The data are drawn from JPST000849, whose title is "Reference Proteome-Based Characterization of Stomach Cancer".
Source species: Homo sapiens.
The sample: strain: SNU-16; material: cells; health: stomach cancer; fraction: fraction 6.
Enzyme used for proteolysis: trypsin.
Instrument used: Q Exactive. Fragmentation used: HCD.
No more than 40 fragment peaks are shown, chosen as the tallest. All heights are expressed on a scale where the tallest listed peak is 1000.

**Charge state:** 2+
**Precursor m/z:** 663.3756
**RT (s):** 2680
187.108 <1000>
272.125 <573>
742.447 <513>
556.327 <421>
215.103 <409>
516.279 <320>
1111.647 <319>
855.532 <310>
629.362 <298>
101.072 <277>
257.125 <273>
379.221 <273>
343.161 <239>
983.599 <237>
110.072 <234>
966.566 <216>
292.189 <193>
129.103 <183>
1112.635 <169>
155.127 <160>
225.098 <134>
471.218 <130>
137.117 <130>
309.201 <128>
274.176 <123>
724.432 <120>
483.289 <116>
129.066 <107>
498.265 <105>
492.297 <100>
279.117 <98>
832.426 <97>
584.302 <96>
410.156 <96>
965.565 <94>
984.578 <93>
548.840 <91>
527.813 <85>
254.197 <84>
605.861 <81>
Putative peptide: DVGAQILLHSHK(+8.01)
Confidence: confident
Modified residues: a heavy SILAC label on K12 | Elemental formula: C52[13C]6H96N16[15N]2O17 | Calculated monoisotopic mass: 1324.7343 Da | Mass error: +1.8 ppm | Matched intensity: 87% | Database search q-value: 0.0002 | Organism: Homo sapiens | Measured neutral mass: 1324.737 Da | Residues whose order the peaks leave open: none
Identified fragments: 155.127 -> y1, 292.189 -> y2, 379.221 -> y3, 516.279 -> y4, 629.362 -> y5, 742.447 -> y6, 855.532 -> y7, 983.599 -> y8, 492.297 -> y8 2+, 527.813 -> y9 2+, 1111.647 -> y10, 556.327 -> y10 2+, 605.861 -> y11 2+, 215.103 -> b2, 272.125 -> b3, 343.161 -> b4, 471.218 -> b5, 584.302 -> b6, 137.117 -> y1-H2O, 274.176 -> y2-H2O, 498.265 -> y4-H2O, 724.432 -> y6-H2O, 966.566 -> y8-NH3, 483.289 -> y8-H2O 2+, 187.108 -> a2, 129.066 -> int GA, 225.098 -> int HS, 257.125 -> int GAQ, 101.072 -> imm. Q, 110.072 -> imm. H